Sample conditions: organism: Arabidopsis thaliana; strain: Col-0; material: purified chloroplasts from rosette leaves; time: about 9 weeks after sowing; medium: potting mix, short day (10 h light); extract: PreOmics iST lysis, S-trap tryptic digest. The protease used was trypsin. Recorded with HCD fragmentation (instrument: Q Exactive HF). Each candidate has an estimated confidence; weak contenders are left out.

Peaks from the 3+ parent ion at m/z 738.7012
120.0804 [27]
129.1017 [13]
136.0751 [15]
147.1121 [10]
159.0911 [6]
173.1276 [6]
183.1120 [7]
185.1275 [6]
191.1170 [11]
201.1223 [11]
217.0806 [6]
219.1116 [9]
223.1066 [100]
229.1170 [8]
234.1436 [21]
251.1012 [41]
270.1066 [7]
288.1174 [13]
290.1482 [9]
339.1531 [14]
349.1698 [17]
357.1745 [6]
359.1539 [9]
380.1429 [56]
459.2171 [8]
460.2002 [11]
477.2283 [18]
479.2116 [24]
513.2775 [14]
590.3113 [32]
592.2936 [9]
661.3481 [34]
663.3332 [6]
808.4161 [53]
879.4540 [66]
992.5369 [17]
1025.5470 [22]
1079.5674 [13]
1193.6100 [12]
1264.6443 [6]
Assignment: SYEVLATDAANSLAFALQDSK
Probability correct: 99%
PTMs: none
Elemental formula: C97H152N24O35
Calculated monoisotopic mass: 2213.0852 Da
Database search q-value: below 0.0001
Neutral mass: 2213.082 Da
Order not shown by the fragments: S1-Y2, T7-A9
Labelled peaks:
120.0804 [27] F immonium
129.1017 [13] y1-H2O
136.0751 [15] Y immonium
147.1121 [10] y1
159.0911 [6] unknown
173.1276 [6] internal-SL-CO
183.1120 [7] internal-SL-H2O
185.1275 [6] internal-LA
191.1170 [11] internal-AF-CO
201.1223 [11] internal-SL
217.0806 [6] internal-TD
219.1116 [9] internal-AF
223.1066 [100] a2
229.1170 [8] internal-EV
234.1436 [21] y2
251.1012 [41] b2
270.1066 [7] internal-ATD-H2O
288.1174 [13] internal-ATD
290.1482 [9] internal-AFA
339.1531 [14] unknown
349.1698 [17] y3
357.1745 [6] internal-LQD
359.1539 [9] internal-ATDA
380.1429 [56] b3
459.2171 [8] y4-H2O
460.2002 [11] y4-NH3
477.2283 [18] y4
479.2116 [24] b4
513.2775 [14] unknown
590.3113 [32] y5
592.2936 [9] b5
661.3481 [34] y6
663.3332 [6] b6
808.4161 [53] y7
879.4540 [66] y8
992.5369 [17] y9
1025.5470 [22] unknown
1079.5674 [13] y10
1193.6100 [12] y11
1264.6443 [6] y12